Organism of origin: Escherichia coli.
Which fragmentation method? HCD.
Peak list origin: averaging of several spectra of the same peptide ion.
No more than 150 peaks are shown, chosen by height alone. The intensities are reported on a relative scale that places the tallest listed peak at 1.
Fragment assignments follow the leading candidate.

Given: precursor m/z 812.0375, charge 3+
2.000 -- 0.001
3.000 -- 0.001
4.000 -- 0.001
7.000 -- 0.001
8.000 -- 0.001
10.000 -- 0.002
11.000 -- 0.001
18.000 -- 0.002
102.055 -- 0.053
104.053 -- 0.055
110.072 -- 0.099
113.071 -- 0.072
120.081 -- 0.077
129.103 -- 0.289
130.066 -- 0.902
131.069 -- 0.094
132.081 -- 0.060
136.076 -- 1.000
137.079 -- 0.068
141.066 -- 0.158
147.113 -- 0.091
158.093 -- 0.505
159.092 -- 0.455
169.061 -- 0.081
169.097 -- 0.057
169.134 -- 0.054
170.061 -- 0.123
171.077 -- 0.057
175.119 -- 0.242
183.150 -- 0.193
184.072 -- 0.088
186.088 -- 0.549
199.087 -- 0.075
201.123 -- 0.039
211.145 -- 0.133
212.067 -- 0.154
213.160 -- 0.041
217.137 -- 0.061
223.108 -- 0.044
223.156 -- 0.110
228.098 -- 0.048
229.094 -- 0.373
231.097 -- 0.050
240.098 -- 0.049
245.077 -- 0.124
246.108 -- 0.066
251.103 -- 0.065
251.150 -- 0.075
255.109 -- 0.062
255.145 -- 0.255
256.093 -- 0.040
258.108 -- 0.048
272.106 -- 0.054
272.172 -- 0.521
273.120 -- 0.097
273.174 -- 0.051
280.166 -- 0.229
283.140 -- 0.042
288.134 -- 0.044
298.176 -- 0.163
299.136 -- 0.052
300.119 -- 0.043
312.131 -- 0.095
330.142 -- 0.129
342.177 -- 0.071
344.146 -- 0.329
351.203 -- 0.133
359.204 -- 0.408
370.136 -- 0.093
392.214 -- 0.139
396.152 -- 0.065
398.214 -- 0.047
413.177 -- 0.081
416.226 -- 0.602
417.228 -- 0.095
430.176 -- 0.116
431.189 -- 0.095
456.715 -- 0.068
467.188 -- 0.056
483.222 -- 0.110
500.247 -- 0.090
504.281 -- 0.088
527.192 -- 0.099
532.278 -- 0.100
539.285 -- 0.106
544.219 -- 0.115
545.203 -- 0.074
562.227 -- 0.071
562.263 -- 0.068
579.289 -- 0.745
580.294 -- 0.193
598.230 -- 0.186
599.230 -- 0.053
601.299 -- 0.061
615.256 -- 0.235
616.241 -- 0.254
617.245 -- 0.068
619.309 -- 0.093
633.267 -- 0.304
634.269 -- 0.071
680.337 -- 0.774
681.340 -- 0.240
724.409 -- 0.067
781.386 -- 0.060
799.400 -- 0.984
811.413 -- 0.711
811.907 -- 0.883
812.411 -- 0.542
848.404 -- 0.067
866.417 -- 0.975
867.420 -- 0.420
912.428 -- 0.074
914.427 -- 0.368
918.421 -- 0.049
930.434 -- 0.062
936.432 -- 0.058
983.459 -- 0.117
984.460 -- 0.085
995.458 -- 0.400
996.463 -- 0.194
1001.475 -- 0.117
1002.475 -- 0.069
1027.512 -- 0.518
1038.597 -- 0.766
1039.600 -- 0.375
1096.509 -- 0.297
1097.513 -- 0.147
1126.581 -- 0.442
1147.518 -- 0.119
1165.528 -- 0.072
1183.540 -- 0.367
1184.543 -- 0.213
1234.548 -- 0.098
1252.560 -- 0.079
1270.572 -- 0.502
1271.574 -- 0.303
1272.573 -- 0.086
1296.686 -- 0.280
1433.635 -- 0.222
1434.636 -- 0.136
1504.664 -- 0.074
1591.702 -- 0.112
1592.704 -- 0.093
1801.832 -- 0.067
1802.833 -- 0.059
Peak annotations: y1 +R 175.12; y2 +P 272.17; y3 +S 359.20; y4 +G 416.23; y5 +Y 579.29; y6 +T 680.34; y7 +W 866.42; y8 +E 995.46; y9 +T 1096.51; y10 +S 1183.54; y11 +S 1270.57; y12 +Y 1433.64; y13 +A 1504.66; y14 +S 1591.70; y16 +PL 1801.83; b2 +NA 186.09; b3 +S 273.12; b4 +G 330.14; b5 +T 431.19; b6 +M 562.23; b7 +A 633.27; b10 +PLS 930.43; b11 +A 1001.48; y2-NH3 255.15; y3-NH3 342.18; y4-H2O 398.21; y5-NH3 562.26; y7-H2O 848.40; y10-H2O 1165.53; y11-H2O 1252.56; b2-NH3 169.06; b3-H2O 255.11; b3-NH3 256.09; b4-H2O 312.13; b5-H2O 413.18; b6-H2O 544.22; b6-NH3 545.20; b7-H2O 615.26; b7-NH3 616.24; b10-H2O 912.43; b11-H2O 983.46; b12-NH3 1147.52; b13-NH3 1234.55; a2 158.09; AP internal 169.10; PL-CO internal 183.15; LS internal 201.12; PL internal 211.15; YS-CO internal 223.11; SGT-H2O internal 228.10; TE internal 231.10; SGT internal 246.11; YS internal 251.10; PLS-H2O internal 280.17; WT internal 288.13; PLS internal 298.18; PLSAY internal 532.28; PLSAYS internal 619.31; imm(E) 102.06; imm(M) 104.05; imm(Y) 136.08; imm(W) 159.09; imm(Y) isotope 137.08; y2 isotope 273.17; y4 isotope 417.23; y5 isotope 580.29; b7-NH3 isotope 617.25; b7 isotope 634.27; y6 isotope 681.34; y7 isotope 867.42; b11-H2O isotope 984.46; y8 isotope 996.46; b11 isotope 1002.48; y9 isotope 1097.51; y10 isotope 1184.54; y11 isotope 1271.57; y11 2nd isotope 1272.57; y12 isotope 1434.64; y14 isotope 1592.70; y16 isotope 1802.83
Proposed peptide: NASGTMAPLSAYSSTEWTYGSPR - high, 99%
Modifications: none | Chemical formula: C105H156N28O37S | Bonds covered: 20 of 22 | From protein: Multidrug resistance protein MdtF (mdtF, P37637) | Species: Escherichia coli | Order not fixed by the main ion series: N1-A2, P8-L9